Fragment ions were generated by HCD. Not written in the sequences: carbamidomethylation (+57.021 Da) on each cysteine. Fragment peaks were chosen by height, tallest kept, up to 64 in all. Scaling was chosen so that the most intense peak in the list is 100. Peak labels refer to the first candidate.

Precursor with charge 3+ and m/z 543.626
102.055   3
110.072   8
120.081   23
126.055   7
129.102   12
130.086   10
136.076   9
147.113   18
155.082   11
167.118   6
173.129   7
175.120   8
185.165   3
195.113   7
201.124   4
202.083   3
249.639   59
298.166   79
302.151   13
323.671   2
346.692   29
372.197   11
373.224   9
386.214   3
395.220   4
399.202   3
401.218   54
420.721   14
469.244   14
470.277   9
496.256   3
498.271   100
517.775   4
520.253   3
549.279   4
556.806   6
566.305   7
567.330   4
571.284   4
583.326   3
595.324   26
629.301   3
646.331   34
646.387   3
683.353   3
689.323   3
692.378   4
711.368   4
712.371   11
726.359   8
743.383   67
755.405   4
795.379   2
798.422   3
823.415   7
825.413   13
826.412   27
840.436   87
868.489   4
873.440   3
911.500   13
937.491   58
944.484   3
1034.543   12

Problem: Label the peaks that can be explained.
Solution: y1 +R at 175.120 | y4 +GPG at 386.214 | y5 +Y at 549.279 | y6 +P at 646.331 | y6²⁺ at 323.671 | y7 +P at 743.383 | y7²⁺ at 372.197 | y8 +P at 840.436 | y8²⁺ at 420.721 | y9 +P at 937.491 | y9²⁺ at 469.244 | y10 +P at 1034.543 | y10²⁺ at 517.775 | y11²⁺ +P at 566.305 | b2 +PG at 155.082 | b3 +F at 302.151 | b4 +V at 401.218 | b5 +P at 498.271 | b6 +P at 595.324 | b7 +P at 692.378 | y6-NH3 at 629.301 | y7-NH3 at 726.359 | y8-NH3 at 823.415 | a4 at 373.224 | a5 at 470.277 | a6 at 567.330 | int PP-CO at 167.118 | int PP at 195.113 | int PPPPPP at 583.326 | F immonium at 120.081 | Y immonium at 136.076

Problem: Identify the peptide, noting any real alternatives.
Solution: PGFVPPPPPPPYGPGR
Estimated confidence: very strong
Other candidates: none close

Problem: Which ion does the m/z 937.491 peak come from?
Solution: For m/z 937.491, the assignment is y9: the last 9 residues (PPPPYGPGR), charge 1+.

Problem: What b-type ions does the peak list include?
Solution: b2, b3, b4, b5, b6 and b7.